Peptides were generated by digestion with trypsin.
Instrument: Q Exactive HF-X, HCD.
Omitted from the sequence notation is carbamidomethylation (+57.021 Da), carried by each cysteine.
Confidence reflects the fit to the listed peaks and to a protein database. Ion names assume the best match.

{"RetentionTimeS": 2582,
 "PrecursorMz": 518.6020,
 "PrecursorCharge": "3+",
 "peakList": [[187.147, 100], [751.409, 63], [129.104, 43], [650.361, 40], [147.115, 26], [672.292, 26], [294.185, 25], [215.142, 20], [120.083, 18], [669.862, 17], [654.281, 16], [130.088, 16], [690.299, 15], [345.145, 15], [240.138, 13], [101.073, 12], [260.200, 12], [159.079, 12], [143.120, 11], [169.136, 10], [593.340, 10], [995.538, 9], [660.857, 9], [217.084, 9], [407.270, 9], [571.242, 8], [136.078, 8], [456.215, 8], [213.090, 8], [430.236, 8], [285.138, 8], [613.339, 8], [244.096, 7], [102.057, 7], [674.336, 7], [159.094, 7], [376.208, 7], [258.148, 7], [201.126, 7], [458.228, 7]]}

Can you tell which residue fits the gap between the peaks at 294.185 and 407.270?
Difference 113.085, in line with leucine or isoleucine (L/I) (residue mass 113.084).

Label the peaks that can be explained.
a1 = 102.057; imm F = 120.083; y1-H2O = 129.104; y1-NH3 = 130.088; y1 = 147.115; internal-TG = 159.079; internal-TI-CO = 187.147; internal-TI = 215.142; internal-SE = 217.084; b2-H2O = 240.138; internal-GAD = 244.096; b2 = 258.148; y2 = 294.185; internal-TGAD = 345.145; y7++ = 376.208; y3 = 407.270; b4-H2O = 456.215; b5-H2O = 571.242; y5 = 593.340; y6 = 650.361; b6-H2O = 672.292; b6 = 690.299; y7 = 751.409

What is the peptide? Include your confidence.
1. EKSEDTITGADIFK (99%)